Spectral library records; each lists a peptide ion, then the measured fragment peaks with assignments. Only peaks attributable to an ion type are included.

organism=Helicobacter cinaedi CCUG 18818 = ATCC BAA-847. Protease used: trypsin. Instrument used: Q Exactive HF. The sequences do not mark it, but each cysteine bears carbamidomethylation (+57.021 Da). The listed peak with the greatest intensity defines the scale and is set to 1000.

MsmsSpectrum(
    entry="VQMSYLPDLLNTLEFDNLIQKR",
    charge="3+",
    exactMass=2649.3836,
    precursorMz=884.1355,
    x=[228.134, 965.026, 326.171, 1162.620, 1490.797, 136.076, 1033.576, 211.108, 364.132, 771.485, 1275.706, 213.087, 1376.748, 382.141, 431.273, 886.515, 439.255, 175.119, 1021.571, 251.103, 553.298, 956.513, 1603.884, 858.986, 1929.052, 544.356, 1473.766, 303.214, 364.186, 223.108, 219.079, 802.445, 346.175, 916.504, 200.140, 654.345, 359.175, 1013.052, 745.894, 956.020, 657.443],
    intensity=[1000, 583, 493, 441, 396, 369, 369, 342, 324, 317, 281, 279, 231, 220, 201, 189, 167, 163, 156, 146, 143, 128, 127, 115, 114, 109, 100, 94, 84, 84, 78, 76, 75, 70, 68, 63, 62, 61, 54, 52, 51],
    label=["b(2)", "y(16)++", "LPD internal", "y(9)", "y(12)", "imm. Y", "y(8)", "b(2)-NH3", "MSY-H2O internal", "y(6)", "y(10)", "PD internal", "y(11)", "MSY internal", "y(3)", "y(7)", "LPDL internal", "y(1)", "y(17)++", "SY internal", "PDLLN internal", "y(16)-NH3++", "y(13)", "y(14)++", "y(16)", "y(4)", "y(12)-NH3", "y(2)", "SYL internal", "SY-CO internal", "MS internal", "y(13)++", "SYL-H2O internal", "y(15)++", "a(2)", "PDLLNT internal", "b(3)", "y(17)-NH3++", "y(12)++", "y(16)-H2O++", "y(5)"]
)
Est. probability: 0.99